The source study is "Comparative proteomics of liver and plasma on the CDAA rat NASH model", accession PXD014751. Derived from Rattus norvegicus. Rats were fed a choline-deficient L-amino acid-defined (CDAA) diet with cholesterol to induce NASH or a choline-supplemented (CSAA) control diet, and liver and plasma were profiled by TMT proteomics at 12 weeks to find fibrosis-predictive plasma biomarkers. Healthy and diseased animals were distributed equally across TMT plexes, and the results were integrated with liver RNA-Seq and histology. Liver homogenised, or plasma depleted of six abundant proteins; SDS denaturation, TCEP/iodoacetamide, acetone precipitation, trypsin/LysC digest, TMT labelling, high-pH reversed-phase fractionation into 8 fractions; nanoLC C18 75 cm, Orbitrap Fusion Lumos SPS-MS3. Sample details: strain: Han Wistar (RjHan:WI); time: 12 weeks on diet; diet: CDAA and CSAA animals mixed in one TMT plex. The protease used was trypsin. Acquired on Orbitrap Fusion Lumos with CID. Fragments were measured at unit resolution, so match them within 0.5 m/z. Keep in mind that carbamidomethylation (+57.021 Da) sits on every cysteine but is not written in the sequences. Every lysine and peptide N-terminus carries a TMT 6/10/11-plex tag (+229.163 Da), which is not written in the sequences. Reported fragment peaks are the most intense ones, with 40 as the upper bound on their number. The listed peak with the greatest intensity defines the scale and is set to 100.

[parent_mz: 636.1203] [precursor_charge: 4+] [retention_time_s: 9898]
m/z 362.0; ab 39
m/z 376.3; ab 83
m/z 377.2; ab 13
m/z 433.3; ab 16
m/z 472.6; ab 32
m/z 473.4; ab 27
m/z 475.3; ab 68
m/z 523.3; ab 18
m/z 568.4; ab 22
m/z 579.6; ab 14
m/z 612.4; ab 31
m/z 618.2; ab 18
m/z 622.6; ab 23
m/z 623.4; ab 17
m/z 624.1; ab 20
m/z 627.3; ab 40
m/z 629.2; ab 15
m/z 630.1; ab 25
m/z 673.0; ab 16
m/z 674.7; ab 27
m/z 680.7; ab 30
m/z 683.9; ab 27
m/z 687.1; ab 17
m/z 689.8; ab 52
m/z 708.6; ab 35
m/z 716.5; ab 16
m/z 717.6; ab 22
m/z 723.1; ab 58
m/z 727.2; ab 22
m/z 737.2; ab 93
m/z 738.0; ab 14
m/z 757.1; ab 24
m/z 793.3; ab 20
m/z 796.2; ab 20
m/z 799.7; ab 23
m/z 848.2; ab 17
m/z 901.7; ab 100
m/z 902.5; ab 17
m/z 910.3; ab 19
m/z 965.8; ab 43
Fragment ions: 376.3 is y1, 475.3 is y2, 612.4 is y3, 799.7 is y12++, 523.3 is b5++, 673.0 is b7++, 708.6 is b8++, 737.2 is b9++, 901.7 is b12++, 965.8 is b13++, 689.8 is b14+++, 723.1 is b15+++, 377.2 is y1 isotope
Leading candidate: KLEDTLWAGLTDQHVK - 99%
Modified residues: only the fixed ones
Elemental formula: C107[13C]12H192N25[15N]3O32
Monoisotopic mass: 2540.4571 Da
Explained intensity: 51%
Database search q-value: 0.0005
Species: Rattus norvegicus
Order not shown by the fragments: K1-D4, L6-W7, L10-D12